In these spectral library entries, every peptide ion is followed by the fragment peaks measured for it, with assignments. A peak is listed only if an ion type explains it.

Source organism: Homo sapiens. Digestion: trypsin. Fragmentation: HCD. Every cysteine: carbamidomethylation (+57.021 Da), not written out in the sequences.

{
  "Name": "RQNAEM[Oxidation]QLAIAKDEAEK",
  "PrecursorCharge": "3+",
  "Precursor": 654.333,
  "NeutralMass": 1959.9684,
  "mz": [129.103, 130.087, 147.113, 347.195, 373.667, 382.180, 395.702, 399.214, 437.697, 452.244, 470.248, 476.237, 487.763, 494.239, 529.759, 573.247, 591.263, 599.291, 633.000, 648.660, 682.333, 719.360, 743.380, 746.326, 790.397, 810.391, 874.386, 903.481, 974.517, 987.469, 994.509, 1058.507, 1087.602, 1171.588],
  "intensity": [20, 14, 24, 11, 35, 25, 14, 9, 36, 15, 19, 20, 16, 39, 21, 11, 25, 60, 100, 14, 11, 35, 12, 28, 83, 21, 74, 71, 86, 15, 11, 32, 19, 12],
  "ann": ["y1-H2O", "y1-NH3", "y1", "y3", "b6++", "b3-NH3", "y7++", "b3", "b7++", "y8++", "b4", "y4", "y9++", "b8++", "b9++", "y5-H2O", "y5", "b5", "precursor-CH4SO+++", "precursor-NH3+++", "b6-CH4SO", "y6", "b13++", "b6", "y7", "b7-CH4SO", "b7", "y8", "y9", "b8", "b9-CH4SO", "b9", "y10", "b10"]
}
Match confidence: confident, 99%

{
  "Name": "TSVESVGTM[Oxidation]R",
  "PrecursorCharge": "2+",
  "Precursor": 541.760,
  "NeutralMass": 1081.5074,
  "mz": [102.056, 161.092, 171.077, 175.120, 189.087, 201.123, 229.118, 270.145, 288.155, 316.150, 416.226, 480.224, 515.298, 579.291, 602.327, 666.324, 731.367, 777.356, 795.367, 830.440, 894.436],
  "intensity": [15, 39, 22, 22, 54, 22, 27, 76, 12, 14, 38, 81, 22, 33, 43, 99, 60, 16, 100, 26, 35],
  "ann": ["immonium E", "a2", "b2-H2O", "y1", "b2", "internal-VE-CO", "internal-VE", "b3-H2O", "b3", "internal-SVE", "y4-CH4SO", "y4", "y5-CH4SO", "y5", "y6-CH4SO", "y6", "y7-CH4SO", "y7-H2O", "y7", "y8-CH4SO", "y8"]
}
Match confidence: confident, 99%

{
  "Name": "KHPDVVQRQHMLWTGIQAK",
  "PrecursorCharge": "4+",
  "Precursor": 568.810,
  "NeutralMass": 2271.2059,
  "mz": [159.092, 266.161, 329.182, 346.209, 516.317, 613.328, 617.363, 669.695, 715.369, 735.397, 803.443, 916.529, 955.507],
  "intensity": [34, 35, 18, 18, 58, 78, 96, 56, 23, 20, 100, 43, 20],
  "ann": ["immonium W", "b2", "y3-NH3", "y3", "y5", "b10++", "y6", "y17+++", "y18+++", "b12++", "y7", "y8", "y16++"]
}
Match confidence: confident, 99%